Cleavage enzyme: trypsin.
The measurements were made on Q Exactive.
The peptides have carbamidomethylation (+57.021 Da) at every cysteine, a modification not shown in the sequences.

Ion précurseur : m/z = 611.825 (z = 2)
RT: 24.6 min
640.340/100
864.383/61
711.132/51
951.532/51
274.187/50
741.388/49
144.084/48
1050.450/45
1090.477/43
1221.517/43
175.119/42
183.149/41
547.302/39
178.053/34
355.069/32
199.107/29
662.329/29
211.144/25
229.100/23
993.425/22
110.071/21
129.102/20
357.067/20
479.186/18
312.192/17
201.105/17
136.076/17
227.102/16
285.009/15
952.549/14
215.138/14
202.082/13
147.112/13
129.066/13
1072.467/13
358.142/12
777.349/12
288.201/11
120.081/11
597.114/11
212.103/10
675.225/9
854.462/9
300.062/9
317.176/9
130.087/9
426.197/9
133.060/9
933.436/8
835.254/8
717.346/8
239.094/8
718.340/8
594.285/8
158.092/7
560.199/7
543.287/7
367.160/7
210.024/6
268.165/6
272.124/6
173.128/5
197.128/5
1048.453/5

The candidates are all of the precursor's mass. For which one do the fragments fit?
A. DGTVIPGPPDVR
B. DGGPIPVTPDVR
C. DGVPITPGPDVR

Best fit: C

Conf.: very high
Marked peaks: 158.092 (y1-NH3); 175.119 (y1); 272.124 (b3); 274.187 (y2); 312.192 (internal PIT); 367.160 (internal PGPD); 543.287 (y5); 640.340 (y6); 741.388 (y7); 951.532 (y9)